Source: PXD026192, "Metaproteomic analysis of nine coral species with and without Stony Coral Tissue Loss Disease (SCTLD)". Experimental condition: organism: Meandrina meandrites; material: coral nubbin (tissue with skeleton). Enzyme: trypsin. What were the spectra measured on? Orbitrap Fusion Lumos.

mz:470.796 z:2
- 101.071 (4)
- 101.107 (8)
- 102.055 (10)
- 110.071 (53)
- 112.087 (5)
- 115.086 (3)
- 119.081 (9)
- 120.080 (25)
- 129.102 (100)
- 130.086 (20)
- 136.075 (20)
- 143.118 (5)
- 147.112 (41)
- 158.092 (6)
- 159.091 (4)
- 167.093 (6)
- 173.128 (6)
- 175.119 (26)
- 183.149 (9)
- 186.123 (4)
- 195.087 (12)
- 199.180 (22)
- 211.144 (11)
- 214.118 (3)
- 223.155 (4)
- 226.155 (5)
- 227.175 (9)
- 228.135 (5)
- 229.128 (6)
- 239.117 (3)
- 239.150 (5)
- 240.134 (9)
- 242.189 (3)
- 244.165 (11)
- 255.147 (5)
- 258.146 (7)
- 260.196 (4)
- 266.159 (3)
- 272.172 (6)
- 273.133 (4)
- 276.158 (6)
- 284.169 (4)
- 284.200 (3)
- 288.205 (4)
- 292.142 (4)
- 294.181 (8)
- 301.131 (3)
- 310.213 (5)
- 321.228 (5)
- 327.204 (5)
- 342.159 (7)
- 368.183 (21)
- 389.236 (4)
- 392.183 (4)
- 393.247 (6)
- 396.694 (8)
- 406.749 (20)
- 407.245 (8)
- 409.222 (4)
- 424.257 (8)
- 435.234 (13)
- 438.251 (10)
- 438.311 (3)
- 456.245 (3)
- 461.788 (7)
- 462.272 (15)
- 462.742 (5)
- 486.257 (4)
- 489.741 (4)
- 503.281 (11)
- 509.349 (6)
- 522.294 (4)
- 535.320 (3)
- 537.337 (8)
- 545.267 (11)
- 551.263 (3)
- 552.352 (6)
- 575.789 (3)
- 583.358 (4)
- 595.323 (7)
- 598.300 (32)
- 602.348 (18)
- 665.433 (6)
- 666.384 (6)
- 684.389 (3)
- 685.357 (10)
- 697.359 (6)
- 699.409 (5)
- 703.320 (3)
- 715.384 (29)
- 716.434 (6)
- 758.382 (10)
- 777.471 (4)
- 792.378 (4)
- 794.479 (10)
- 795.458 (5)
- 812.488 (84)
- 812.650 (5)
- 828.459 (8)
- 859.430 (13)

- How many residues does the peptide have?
  The peptide is 8 residues long.

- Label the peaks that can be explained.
  147.11 → y1 +K
276.16 → y2 +E
389.24 → y3 +L
503.28 → y4 +N
602.35 → y5 +V
812.49 → y7 +PL
406.75 → y7 2+
226.16 → b2 +KP
438.31 → b4 +LV
552.35 → b5 +N
665.43 → b6 +L
794.48 → b7 +E
129.10 → y1-H2O
130.09 → y1-NH3
258.15 → y2-H2O
486.26 → y4-NH3
795.46 → y7-NH3
321.23 → b3-H2O
211.14 → b4-NH3 2+
535.32 → b5-NH3
101.11 → a1
461.79 → parent-H2O 2+
310.21 → internal PLV
327.20 → internal LVN
424.26 → internal PLVN
456.25 → internal VNLE
537.34 → internal PLVNL
666.38 → internal PLVNLE
102.06 → Imm-E

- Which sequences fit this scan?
  KPLVNLEK, almost certain

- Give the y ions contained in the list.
  y1, y2, y3, y4, y5 and y7.

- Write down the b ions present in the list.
  b2, b4, b5, b6 and b7.

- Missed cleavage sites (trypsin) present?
  Zero missed sites.

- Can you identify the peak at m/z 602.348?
  That peak, m/z 602.348, is y5: the last 5 residues (VNLEK), charge 1+.